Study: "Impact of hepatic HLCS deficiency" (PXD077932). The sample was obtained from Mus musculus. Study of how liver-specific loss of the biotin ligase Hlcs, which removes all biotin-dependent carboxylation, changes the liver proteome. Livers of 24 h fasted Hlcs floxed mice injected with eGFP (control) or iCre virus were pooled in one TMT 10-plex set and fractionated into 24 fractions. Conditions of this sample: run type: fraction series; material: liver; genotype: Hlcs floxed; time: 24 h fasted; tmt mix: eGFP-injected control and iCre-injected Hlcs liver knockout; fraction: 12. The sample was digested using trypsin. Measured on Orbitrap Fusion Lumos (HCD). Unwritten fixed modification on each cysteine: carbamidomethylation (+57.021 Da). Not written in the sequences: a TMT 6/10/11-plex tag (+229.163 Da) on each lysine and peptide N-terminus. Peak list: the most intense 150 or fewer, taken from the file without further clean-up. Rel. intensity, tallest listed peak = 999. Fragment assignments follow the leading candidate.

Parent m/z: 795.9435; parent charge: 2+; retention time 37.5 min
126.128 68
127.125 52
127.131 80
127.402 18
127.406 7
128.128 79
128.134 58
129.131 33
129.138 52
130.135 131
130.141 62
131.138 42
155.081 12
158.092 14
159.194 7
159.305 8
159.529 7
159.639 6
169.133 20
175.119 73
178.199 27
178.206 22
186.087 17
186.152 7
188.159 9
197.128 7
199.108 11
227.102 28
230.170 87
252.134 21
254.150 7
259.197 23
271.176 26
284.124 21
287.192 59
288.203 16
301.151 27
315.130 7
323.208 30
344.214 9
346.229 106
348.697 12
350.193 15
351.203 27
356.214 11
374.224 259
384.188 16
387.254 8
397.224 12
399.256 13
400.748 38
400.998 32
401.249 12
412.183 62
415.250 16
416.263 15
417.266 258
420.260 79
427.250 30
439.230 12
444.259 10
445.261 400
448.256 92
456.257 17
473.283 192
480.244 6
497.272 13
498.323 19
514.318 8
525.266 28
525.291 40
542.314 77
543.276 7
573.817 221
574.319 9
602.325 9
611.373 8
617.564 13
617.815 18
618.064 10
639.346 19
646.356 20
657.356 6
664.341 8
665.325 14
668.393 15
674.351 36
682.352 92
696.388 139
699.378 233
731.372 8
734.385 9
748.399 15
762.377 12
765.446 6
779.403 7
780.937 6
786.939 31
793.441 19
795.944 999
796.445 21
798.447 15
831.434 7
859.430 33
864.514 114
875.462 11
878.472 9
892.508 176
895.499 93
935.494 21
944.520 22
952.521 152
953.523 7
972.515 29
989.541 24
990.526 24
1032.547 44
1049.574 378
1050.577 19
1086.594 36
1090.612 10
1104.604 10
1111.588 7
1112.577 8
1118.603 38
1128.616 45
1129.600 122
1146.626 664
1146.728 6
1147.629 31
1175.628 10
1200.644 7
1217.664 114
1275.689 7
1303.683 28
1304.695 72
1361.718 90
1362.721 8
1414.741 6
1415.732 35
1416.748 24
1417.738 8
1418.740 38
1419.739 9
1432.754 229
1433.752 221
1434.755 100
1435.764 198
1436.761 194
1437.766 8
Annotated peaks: 175.119 y1, 288.203 y2, 416.263 y3, 473.283 y4, 602.325 y5, 699.378 y6, 798.447 y7, 895.499 y8, 448.256 y8(2+), 952.521 y9, 1049.574 y10, 525.291 y10(2+), 1146.626 y11, 573.817 y11(2+), 1217.664 y12, 1304.695 y13, 287.192 b1, 374.224 b2, 445.261 b3, 542.314 b4, 696.388 b6, 793.441 b7, 892.508 b8, 1118.603 b10, 1175.628 b11, 1303.683 b12, 158.092 y1-17, 271.176 y2-17, 456.257 y4-17, 682.352 y6-17, 878.472 y8-17, 935.494 y9-17, 1032.547 y10-17, 1128.616 y11-18, 1129.600 y11-17, 1200.644 y12-17, 356.214 b2-18, 427.250 b3-18, 259.197 a1, 346.229 a2, 417.266 a3, 514.318 a4, 668.393 a6, 765.446 a7, 864.514 a8, 1090.612 a10, 1147.629 a11, 1275.689 a12, 786.939 precursor-18(2+), 795.944 precursor(2+), 155.081 int. PG, 169.133 int. PV-28, 186.087 int. GQ, 197.128 int. PV, 199.108 int. PE-28, 227.102 int. PE, 252.134 int. PPG, 254.150 int. GPV, 284.124 int. PEG, 315.130 int. EGQ, 351.203 int. PGPV, 412.183 int. PEGQ, 480.244 int. PVPEG, 525.266 int. PEGQI, 230.170 intact tag, 126.128 tag reporter, 127.125 tag reporter, 127.131 tag reporter, 128.128 tag reporter, 128.134 tag reporter, 129.131 tag reporter, 129.138 tag reporter, 130.135 tag reporter, 130.141 tag reporter, 131.138 tag reporter, 574.319 y11(2+) 13C, 796.445 precursor(2+) 13C, 953.523 y9 13C, 1050.577 y10 13C
Proposed sequence: GSAPPGPVPEGQIR (confident)
Modifications: only the fixed ones | Elemental formula: C67[13C]4H116N19[15N]O21 | Monoisotopic mass: 1589.8728 Da | Explained intensity: 76% | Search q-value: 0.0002 | Precursor neutral mass: 1589.872 Da | Residues the ladder does not order: none